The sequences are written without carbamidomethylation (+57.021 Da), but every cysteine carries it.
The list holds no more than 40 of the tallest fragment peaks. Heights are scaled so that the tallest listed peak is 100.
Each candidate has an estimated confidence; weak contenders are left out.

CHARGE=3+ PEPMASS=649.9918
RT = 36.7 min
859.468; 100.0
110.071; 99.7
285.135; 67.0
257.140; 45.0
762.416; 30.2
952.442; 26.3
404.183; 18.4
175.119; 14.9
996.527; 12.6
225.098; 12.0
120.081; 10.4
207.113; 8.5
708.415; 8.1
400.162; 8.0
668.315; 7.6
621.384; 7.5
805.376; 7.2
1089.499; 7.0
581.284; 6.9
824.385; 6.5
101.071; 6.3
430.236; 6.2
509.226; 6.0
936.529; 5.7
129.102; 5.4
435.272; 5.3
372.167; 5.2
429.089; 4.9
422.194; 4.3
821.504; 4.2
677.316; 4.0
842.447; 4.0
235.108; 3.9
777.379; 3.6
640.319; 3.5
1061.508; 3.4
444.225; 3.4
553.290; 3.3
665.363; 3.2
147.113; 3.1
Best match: HFHSPAFQHPPTEFIR (very strong, 99%)
Chemical formula: C92H126N26O22
Explained intensity: 86%
Protein's organism: Homo sapiens
Measured neutral mass: 1946.954 Da
Stretches of unproven order: H1-F2, P5-A6, T12-E13, F14-I15
Identified fragments:
y7: 859.468
immonium H: 110.071
b2: 285.135
a2: 257.140
y6: 762.416
b8: 952.442
b3-H2O: 404.183
y1: 175.119
y8: 996.527
internal-HS: 225.098
immonium F: 120.081
b9: 1089.499
internal-PAFQH: 581.284
b7: 824.385
immonium Q: 101.071
y7^2: 430.236
b4: 509.226
y3: 435.272
internal-FHS: 372.167
b3: 422.194
b6: 677.316
y7-NH3: 842.447
a9: 1061.508
internal-PAFQ: 444.225
y5: 665.363

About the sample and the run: This sample is of Homo sapiens origin. Sample details: clinical group: histologically normal; time: adult; material: monocytes; extract: SDS-PAGE gel protein fractionation; method: gel fractionation, LTQ Orbitrap Velos; fraction: 24. The experiment used HCD for fragmentation.